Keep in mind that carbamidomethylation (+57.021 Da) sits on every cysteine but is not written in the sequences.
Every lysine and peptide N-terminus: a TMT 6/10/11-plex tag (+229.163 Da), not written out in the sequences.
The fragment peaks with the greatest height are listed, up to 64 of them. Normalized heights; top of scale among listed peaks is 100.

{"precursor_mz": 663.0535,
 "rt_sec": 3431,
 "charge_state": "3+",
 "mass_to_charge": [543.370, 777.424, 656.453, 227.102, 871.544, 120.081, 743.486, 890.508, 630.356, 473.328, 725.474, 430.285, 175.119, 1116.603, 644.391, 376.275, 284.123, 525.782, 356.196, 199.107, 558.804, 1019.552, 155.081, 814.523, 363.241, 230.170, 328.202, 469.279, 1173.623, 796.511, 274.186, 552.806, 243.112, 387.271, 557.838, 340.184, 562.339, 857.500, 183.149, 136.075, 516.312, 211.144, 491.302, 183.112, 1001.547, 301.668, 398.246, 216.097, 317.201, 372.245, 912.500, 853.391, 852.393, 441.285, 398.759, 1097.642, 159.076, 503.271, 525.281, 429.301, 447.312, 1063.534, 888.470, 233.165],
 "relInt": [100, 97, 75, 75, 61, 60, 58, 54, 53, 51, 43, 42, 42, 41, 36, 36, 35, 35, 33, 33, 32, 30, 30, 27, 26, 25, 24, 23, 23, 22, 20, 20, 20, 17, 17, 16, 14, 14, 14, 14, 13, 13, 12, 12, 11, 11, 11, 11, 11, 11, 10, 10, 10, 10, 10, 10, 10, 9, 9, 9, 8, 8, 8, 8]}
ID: SLLLSAGPELFNELVR (99%)
Modifications: only the fixed ones
Chemical formula: C88[13C]4H152N21[15N]O26
Monoisotopic mass: 1986.1353 Da
Mass error: +1.7 ppm
Intensity explained: 68%
Species: Oceanidesulfovibrio marinus
Order taken from the database: none
Labelled peaks:
mz,ion
175.12,y1
274.19,y2
387.27,y3
516.31,y4
630.36,y5
777.42,y6
890.51,y7
1019.55,y8
1116.60,y9
558.80,y9^2
1173.62,y10
317.20,b1
430.29,b2
543.37,b3
656.45,b4
743.49,b5
814.52,b6
871.54,b7
1097.64,b9
1001.55,y8-H2O
725.47,b5-H2O
796.51,b6-H2O
155.08,int. GP
159.08,int. SA
199.11,int. PE-CO
216.10,int. SAG
227.10,int. PE
284.12,int. GPE
340.18,int. PEL
120.08,immonium F
230.17,intact tag

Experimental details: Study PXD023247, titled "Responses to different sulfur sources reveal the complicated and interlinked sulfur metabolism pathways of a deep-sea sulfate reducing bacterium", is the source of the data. Biological source: Oceanidesulfovibrio marinus. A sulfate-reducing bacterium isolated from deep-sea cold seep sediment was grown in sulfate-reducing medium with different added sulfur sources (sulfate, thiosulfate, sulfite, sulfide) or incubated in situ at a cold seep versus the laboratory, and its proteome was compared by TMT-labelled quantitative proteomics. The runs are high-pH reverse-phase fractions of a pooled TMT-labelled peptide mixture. Sample conditions: run type: fraction series; strain: CS1; material: cells. The digesting enzyme was trypsin. Which instrument and fragmentation? Q Exactive Plus and HCD.